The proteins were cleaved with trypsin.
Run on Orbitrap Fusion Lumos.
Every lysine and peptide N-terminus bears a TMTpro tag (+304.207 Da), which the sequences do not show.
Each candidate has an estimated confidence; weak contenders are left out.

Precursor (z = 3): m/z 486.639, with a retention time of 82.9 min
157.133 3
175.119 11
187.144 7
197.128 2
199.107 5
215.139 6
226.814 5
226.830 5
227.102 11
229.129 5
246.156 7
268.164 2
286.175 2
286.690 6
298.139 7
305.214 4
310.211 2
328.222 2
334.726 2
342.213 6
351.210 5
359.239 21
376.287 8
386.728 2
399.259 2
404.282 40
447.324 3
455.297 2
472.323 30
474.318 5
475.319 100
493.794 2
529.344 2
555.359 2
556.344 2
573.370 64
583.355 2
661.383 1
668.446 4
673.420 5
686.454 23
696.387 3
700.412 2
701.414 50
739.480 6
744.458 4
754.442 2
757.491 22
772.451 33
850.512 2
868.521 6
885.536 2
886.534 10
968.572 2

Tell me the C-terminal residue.
It is arginine (R).

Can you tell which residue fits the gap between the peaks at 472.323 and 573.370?
The observed gap, 101.047, agrees with the residue mass of threonine (T), 101.048.

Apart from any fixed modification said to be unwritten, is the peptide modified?
The answer is no.

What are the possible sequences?
VAPEALTLLAR
Estimated confidence: secure, 99%
Other contenders: n/a

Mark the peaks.
y1 175.12 | internal LT-28 187.14 | internal LT-18 197.13 | internal PE-28 199.11 | internal LT 215.14 | internal PE 227.10 | y2-17 229.13 | y2 246.16 | internal ALT-18 268.16 | internal ALT 286.18 | internal APE 298.14 | tag ion 305.21 | internal LTL-18 310.21 | internal LTL 328.22 | y6-18^2 334.73 | y3-17 342.21 | y3 359.24 | a1 376.29 | internal ALTL 399.26 | b1 404.28 | a2 447.32 | y4-17 455.30 | y4 472.32 | b2 475.32 | y5-18 555.36 | y5-17 556.34 | y5 573.37 | y6-18 668.45 | a4 673.42 | y6 686.45 | b4 701.41 | y7-18 739.48 | a5 744.46 | b5-18 754.44 | y7 757.49 | b5 772.45 | y8-18 868.52 | b6 885.54 | y8 886.53 | b7-18 968.57

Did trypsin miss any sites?
There are none.

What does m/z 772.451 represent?
m/z 772.451 is labelled b5, which refers to the first 5 residues (VAPEA), charge 1+.